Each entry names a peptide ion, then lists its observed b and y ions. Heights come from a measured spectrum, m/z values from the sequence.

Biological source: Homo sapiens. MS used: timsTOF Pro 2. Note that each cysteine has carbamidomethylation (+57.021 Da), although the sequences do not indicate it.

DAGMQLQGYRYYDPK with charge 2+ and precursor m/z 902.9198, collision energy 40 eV
244.166;100 y2
375.133;47 b4
503.192;53 b5
522.256;8 y4
616.276;26 b6
801.356;35 b8
841.420;18 y6
1061.505;19 y8
1561.674;42 b13

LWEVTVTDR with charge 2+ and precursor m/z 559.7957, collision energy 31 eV
300.171;11 b2
391.194;37 y3
429.213;20 b3
490.262;13 y4
528.282;53 b4
591.310;69 y5
690.378;58 y6
819.421;100 y7
829.445;17 b7
1005.500;38 y8

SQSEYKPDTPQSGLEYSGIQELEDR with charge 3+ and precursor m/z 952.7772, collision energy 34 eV
631.288;69 b11++
759.857;53 b14++
789.374;9 y6
824.378;41 b15++
910.937;57 y16++
959.479;34 y8
961.461;78 y17++
1034.479;100 b19++
1213.079;42 y21++
1508.723;18 y13

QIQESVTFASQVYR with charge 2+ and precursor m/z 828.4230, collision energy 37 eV
338.182;36 y2
370.208;28 b3
437.251;38 y3
565.309;60 y4
586.283;16 b5
652.341;100 y5
685.352;16 b6
723.378;34 y6
786.399;32 b7
870.447;40 y7
971.495;38 y8
1004.505;58 b9
1070.563;20 y9
1091.537;41 b10
1157.595;41 y10
1286.638;8 y11
1414.696;14 y12

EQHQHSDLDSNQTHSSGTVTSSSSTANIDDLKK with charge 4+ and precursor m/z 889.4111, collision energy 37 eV
503.319;69 y4
523.226;77 b4
618.346;66 y5
646.269;100 b11++
660.285;43 b5
731.430;65 y6
845.473;38 y7
862.344;35 b7
862.439;77 y17++
916.510;86 y8
949.471;55 y19++
975.428;89 b8
1017.557;72 y9
1018.001;35 y20++
1044.952;35 b19++
1090.455;65 b9
1095.476;75 b20++
1191.622;18 y11
1278.654;40 y12

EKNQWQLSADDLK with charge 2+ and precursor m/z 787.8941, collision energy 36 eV
260.197;51 y2
372.188;58 b3
375.224;96 y3
490.251;46 y4
500.246;31 b4
561.288;51 y5
648.320;51 y6
686.326;70 b5
761.404;100 y7
889.463;22 y8
927.468;51 b7
1014.500;30 b8
1075.542;43 y9
1203.600;30 y10
1315.591;43 b11
1317.643;37 y11

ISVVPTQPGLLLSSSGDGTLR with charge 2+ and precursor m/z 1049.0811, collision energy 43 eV
300.192;68 b3
399.260;69 b4
496.313;44 b5
725.419;100 b7
879.417;75 y9
992.501;100 y10
1105.585;38 y11
1372.743;90 y14

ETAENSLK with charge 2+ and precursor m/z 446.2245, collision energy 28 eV
260.197;14 y2
347.229;17 y3
431.177;16 b4
461.272;29 y4
545.220;13 b5
590.314;53 y5
661.352;100 y6
762.399;7 y7

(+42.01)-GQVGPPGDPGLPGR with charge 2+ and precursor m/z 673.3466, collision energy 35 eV
329.193;30 y3
481.241;36 b5
578.293;36 b6
904.416;100 b10
1017.500;61 b11
1019.527;28 y11
1118.595;31 y12

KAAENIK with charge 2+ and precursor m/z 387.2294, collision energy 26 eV
260.197;4 y2
271.176;9 b3
374.240;15 y3
503.282;8 y4
514.262;100 b5
574.320;15 y5
627.346;18 b6
645.357;15 y6

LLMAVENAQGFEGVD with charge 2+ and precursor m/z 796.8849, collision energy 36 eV
227.175;100 b2
290.135;10 y3
358.216;50 b3
419.177;61 y4
429.253;36 b4
528.321;39 b5
566.246;53 y5
623.267;61 y6
657.364;67 b6
751.326;45 y7
771.407;97 b7
822.363;56 y8
842.444;78 b8
936.406;20 y9
970.503;55 b9
1027.524;45 b10
1065.448;56 y10
1164.517;11 y11
1174.593;64 b11
1303.635;11 b12
1360.657;25 b13
1366.594;39 y13

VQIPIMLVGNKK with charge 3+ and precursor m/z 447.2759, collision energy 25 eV
228.134;18 b2
273.174;46 y5++
275.208;34 y2
341.218;82 b3
389.251;27 y3
438.271;35 b4
446.272;52 y4
451.778;49 y8++
500.305;37 y9++
545.341;91 y5
551.355;22 b5
556.847;28 y10++
658.425;100 y6
682.396;6 b6
789.465;73 y7
795.480;16 b7
902.549;61 y8
999.602;28 y9

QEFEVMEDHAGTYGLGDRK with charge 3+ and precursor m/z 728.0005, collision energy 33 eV
258.108;46 b2
323.188;36 y6++
404.719;32 y7++
405.177;29 b3
475.262;40 y4
483.754;45 y9++
519.272;31 y10++
534.219;27 b4
587.802;47 y11++
588.346;24 y5
633.288;47 b5
645.315;51 y12++
645.368;41 y6
709.837;42 y13++
775.357;100 y14++
797.828;19 b14++
808.431;21 y7
824.891;51 y15++
889.412;48 y16++
893.371;5 b7
909.479;25 y8
962.947;53 y17++
966.500;27 y9
1027.468;27 y18++
1037.537;24 y10
1174.596;18 y11